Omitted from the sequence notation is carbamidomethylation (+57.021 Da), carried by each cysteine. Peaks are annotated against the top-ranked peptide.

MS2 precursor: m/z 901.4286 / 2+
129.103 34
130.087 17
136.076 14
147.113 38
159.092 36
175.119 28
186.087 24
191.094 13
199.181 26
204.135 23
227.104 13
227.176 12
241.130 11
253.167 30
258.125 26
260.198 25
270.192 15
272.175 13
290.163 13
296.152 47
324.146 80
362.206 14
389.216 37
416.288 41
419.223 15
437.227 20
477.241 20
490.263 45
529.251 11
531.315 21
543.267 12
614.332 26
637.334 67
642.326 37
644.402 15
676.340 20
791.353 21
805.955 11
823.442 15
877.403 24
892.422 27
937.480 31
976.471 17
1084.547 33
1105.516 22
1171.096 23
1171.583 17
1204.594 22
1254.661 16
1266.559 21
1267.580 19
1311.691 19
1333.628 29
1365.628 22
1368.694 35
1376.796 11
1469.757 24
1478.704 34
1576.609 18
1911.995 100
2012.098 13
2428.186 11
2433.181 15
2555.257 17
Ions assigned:
y6	637.33
y5	490.26
y1	147.11
y4	389.22
y14	1368.69
y1-H2O	129.10
y10	1084.55
y9	937.48
p-H2O²⁺	892.42
y15	1469.76
b3	186.09
y2	204.14
y14-NH3²⁺	676.34
y13	1311.69
y1-NH3	130.09
y12	1254.66
y8	823.44
Best match: GAGM[Oxidation]TGGGLFNSVFTGQGK
Match probability: 0.99
Next best: -
Modified residues: oxidation on M4
Theoretical neutral mass: 1800.8465 Da
Cleavages seen: 13 of 18
Protein: AIM24 family protein (SRIMR7_08645, A0ABY3YVZ0)
Species: Streptomyces rimosus
Precursor neutral mass: 1800.843 Da

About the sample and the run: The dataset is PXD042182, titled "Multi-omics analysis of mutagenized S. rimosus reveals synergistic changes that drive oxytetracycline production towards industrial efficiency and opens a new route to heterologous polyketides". Sample origin: Streptomyces rimosus subsp. rimosus. The sample: material: cells. The proteins had been digested by trypsin. Instrument for these spectra: Q Exactive HF. Multiply charged fragments may be listed at their singly charged m/z, since the data were charge-deconvoluted.